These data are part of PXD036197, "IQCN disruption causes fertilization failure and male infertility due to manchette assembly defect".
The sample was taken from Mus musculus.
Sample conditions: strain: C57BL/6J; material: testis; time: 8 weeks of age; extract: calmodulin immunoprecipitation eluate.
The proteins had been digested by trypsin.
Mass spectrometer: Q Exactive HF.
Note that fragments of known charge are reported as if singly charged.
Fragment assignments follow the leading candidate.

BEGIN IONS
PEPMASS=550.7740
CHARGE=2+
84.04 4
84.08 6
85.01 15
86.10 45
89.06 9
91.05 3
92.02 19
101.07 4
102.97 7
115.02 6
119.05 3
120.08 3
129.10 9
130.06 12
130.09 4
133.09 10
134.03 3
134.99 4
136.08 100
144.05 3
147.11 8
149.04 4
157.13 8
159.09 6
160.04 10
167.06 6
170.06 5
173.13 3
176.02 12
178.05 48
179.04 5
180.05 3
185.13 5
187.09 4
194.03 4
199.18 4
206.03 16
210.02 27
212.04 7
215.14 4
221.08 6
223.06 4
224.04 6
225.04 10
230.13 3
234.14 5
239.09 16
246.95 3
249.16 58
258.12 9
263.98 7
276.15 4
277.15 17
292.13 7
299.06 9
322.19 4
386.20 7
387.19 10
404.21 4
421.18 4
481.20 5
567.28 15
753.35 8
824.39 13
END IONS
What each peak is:
imm E-H2O: 84.04
imm K-NH3: 84.08
imm L/I: 86.10
imm Q: 101.07
y1-H2O+: 129.10
y1-NH3+: 130.09
imm Y: 136.08
y1+: 147.11
int(LA-CO): 157.13
imm W: 159.09
int(LA): 185.13
int(AW-CO): 230.13
a2+: 249.16
int(AW): 258.12
y2+: 276.15
b2+: 277.15
int(YQ): 292.13
y3-H2O+: 386.20
y3-NH3+: 387.19
y3+: 404.21
y4+: 567.28
y5+: 753.35
y6+: 824.39
Sequence: YLAWYQEK
Posterior probability: 0.99
Also possible: -
Mods: none; Chemical formula: C54H73N11O14; Calculated mass: 1099.5338 Da; Precursor error: -0.4 ppm; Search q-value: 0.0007; Neutral mass: 1099.533 Da; Order taken from the database: Y1-L2